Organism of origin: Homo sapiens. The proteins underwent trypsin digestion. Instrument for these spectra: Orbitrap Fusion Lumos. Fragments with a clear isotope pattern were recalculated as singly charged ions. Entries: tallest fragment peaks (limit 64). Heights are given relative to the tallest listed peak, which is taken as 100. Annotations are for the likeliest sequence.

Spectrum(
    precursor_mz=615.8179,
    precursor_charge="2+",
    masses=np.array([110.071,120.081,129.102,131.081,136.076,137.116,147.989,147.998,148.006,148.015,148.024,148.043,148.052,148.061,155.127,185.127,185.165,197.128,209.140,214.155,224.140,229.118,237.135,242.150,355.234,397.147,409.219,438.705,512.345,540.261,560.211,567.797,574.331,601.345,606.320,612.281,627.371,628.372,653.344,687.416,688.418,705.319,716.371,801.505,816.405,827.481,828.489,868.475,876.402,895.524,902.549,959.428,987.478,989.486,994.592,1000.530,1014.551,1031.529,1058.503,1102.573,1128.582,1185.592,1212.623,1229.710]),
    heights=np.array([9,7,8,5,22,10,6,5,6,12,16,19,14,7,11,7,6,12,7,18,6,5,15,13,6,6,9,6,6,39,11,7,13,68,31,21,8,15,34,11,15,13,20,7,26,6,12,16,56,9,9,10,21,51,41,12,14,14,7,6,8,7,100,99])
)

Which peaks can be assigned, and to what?
Y immonium at 136.076; y1-H2O at 137.116; y1 at 155.127; a2 at 214.155; b2-H2O at 224.140; b2 at 242.150; b3 at 355.234; y7^2+ at 438.705; y5 at 601.345; b5-H2O at 612.281; y6 at 716.371; y7 at 876.402; b8-H2O at 959.428; y8 at 989.486; b9-H2O at 1058.503; y9 at 1102.573

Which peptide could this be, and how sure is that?
QLIC(+57.02)DPSYVK(+8.01) (high)